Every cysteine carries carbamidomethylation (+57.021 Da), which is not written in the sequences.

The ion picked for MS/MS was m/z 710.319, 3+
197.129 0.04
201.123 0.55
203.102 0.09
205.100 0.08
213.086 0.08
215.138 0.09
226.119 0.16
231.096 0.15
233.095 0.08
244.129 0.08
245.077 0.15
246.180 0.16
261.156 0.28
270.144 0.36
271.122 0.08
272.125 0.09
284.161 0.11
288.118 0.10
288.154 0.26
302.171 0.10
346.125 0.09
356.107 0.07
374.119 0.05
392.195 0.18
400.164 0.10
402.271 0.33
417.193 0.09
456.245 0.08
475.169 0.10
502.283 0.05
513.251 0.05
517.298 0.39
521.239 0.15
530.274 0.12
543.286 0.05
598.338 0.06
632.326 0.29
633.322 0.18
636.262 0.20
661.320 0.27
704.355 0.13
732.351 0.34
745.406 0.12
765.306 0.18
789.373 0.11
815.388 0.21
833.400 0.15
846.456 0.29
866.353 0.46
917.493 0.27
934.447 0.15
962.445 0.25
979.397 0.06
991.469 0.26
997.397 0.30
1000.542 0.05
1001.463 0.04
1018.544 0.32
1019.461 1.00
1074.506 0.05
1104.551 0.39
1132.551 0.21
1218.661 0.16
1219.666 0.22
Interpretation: MRELMATEGIMTEDEMNK
Reliability: very strong, 99%
Mods: none
Calculated monoisotopic mass: 2127.9309 Da
Bond coverage: 15 of 17
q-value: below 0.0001
Observed mass: 2127.935 Da
Labelled peaks:
197.129 0.04 (unknown)
201.123 0.55 (unknown)
203.102 0.09 (int(TE-CO))
205.100 0.08 (int(MT-CO))
213.086 0.08 (int(TE-H2O))
215.138 0.09 (unknown)
226.119 0.16 (unknown)
231.096 0.15 (int(TE))
233.095 0.08 (int(MT))
244.129 0.08 (y2-NH3)
245.077 0.15 (int(ED))
246.180 0.16 (unknown)
261.156 0.28 (y2)
270.144 0.36 (unknown)
271.122 0.08 (b2-NH3)
272.125 0.09 (unknown)
284.161 0.11 (unknown)
288.118 0.10 (int(TEG))
288.154 0.26 (b2)
302.171 0.10 (unknown)
346.125 0.09 (int(TED))
356.107 0.07 (int(EDE-H2O))
374.119 0.05 (int(EDE))
392.195 0.18 (y3)
400.164 0.10 (b3-NH3)
402.271 0.33 (unknown)
417.193 0.09 (b3)
456.245 0.08 (unknown)
475.169 0.10 (int(TEDE))
502.283 0.05 (a4)
513.251 0.05 (b4-NH3)
517.298 0.39 (unknown)
521.239 0.15 (y4)
530.274 0.12 (b4)
543.286 0.05 (unknown)
598.338 0.06 (unknown)
632.326 0.29 (unknown)
633.322 0.18 (a5)
636.262 0.20 (y5)
661.320 0.27 (b5)
704.355 0.13 (a6)
732.351 0.34 (b6)
745.406 0.12 (unknown)
765.306 0.18 (y6)
789.373 0.11 (unknown)
815.388 0.21 (b7-H2O)
833.400 0.15 (b7)
846.456 0.29 (unknown)
866.353 0.46 (y7)
917.493 0.27 (unknown)
934.447 0.15 (a8)
962.445 0.25 (b8)
979.397 0.06 (y8-H2O)
991.469 0.26 (a9)
997.397 0.30 (y8)
1000.542 0.05 (unknown)
1001.463 0.04 (b9-H2O)
1018.544 0.32 (unknown)
1019.461 1.00 (b9)
1074.506 0.05 (unknown)
1104.551 0.39 (a10)
1132.551 0.21 (b10)
1218.661 0.16 (unknown)
1219.666 0.22 (unknown)

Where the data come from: The biological source of the sample is Leishmania mexicana MHOM/GT/2001/U1103. Sample conditions: strain: MHOM/GT/2001/U1103 Cas9 T7; material: flagellar skeletons (axonemes) of promastigotes; genotype: parental (Cas9 T7); extract: detergent- and salt-insoluble flagellar skeleton fraction. enzyme=trypsin. The fragmentation method was HCD, and the measurements were made on Q Exactive.